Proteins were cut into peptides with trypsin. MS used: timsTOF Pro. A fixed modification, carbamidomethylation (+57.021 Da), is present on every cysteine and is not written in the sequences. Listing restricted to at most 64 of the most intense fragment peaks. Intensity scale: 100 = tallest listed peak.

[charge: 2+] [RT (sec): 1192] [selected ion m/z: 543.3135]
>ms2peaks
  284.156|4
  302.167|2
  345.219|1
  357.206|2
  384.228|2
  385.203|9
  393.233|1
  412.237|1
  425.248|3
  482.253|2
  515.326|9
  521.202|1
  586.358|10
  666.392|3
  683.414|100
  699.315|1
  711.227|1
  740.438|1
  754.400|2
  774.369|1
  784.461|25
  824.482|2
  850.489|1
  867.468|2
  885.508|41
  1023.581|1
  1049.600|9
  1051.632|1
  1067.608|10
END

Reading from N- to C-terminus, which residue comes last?
Arginine, written R.

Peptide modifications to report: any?
No, there is none to report.

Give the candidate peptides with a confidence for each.
1) SLTTPAAVAVR - secure

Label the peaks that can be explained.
{"284.156": "b3-H2O+", "302.167": "b3+", "345.219": "y3+", "385.203": "b4-H2O+", "482.253": "b5-H2O+", "515.326": "y5+", "586.358": "y6+", "666.392": "y7-NH3+", "683.414": "y7+", "784.461": "y8+", "885.508": "y9+"}

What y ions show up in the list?
y3, y5, y6, y7, y8 and y9.

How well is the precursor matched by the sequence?
Taking 543.3193 as the calculated m/z, the error equals -10.7 ppm.